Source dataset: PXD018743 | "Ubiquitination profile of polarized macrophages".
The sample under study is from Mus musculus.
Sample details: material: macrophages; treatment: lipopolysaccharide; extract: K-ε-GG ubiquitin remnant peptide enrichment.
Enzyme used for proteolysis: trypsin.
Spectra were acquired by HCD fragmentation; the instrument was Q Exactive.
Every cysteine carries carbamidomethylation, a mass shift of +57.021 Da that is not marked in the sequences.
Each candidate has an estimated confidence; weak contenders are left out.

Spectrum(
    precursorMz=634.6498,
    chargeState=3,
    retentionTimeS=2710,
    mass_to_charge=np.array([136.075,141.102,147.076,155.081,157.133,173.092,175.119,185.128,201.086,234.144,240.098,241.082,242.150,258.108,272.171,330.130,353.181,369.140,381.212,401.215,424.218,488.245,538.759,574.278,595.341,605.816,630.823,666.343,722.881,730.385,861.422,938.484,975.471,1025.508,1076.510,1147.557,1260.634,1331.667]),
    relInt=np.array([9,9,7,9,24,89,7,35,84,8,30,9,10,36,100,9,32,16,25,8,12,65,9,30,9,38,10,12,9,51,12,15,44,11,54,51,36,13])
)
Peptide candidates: {"AEEQLALATNMK[+114.0429]SEPR": 0.99}
Mods: a diglycine remnant of ubiquitin on K12
Monoisotopic mass: 1900.9313 Da
Matched intensity: 80%
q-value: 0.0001
Protein's organism: Mus musculus
Observed mass: 1900.928 Da
Stretches of unproven order: A1-E2
Peak assignments: 175.119 [y(1)]; 272.171 [y(2)]; 401.215 [y(3)]; 488.245 [y(4)]; 730.385 [y(5)]; 861.422 [y(6)]; 975.471 [y(7)]; 1076.510 [y(8)]; 538.759 [y(8) 2+]; 1147.557 [y(9)]; 574.278 [y(9) 2+]; 1260.634 [y(10)]; 630.823 [y(10) 2+]; 1331.667 [y(11)]; 666.343 [y(11) 2+]; 722.881 [y(12) 2+]; 201.086 [b(2)]; 330.130 [b(3)]; 173.092 [a(2)]; 157.133 [internal LA-CO]; 185.128 [internal LA]; 240.098 [internal EQ-H2O]; 242.150 [internal QL]; 258.108 [internal EQ]